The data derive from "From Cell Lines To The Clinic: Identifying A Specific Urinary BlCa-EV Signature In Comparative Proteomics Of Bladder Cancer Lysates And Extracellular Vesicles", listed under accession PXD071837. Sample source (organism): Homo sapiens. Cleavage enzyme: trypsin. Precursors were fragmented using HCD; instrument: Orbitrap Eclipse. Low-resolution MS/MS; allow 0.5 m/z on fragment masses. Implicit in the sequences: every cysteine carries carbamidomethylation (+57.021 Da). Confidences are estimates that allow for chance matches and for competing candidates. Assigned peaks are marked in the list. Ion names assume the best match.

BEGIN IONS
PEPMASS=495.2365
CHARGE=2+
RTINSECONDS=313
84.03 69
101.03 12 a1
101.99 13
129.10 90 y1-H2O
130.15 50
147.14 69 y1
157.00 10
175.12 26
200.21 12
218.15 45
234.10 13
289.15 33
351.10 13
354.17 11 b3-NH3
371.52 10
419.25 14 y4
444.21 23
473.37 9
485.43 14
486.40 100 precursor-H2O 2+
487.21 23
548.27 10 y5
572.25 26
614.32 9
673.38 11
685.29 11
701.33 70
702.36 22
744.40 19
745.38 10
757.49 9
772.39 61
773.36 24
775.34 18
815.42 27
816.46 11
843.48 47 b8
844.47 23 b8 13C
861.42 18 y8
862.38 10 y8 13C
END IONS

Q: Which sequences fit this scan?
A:
1. QQNAESQGK (0.95)

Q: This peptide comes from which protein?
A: Actin filament-associated protein 1-like 2 (AFAP1L2, Q8N4X5), residues 65 to 73.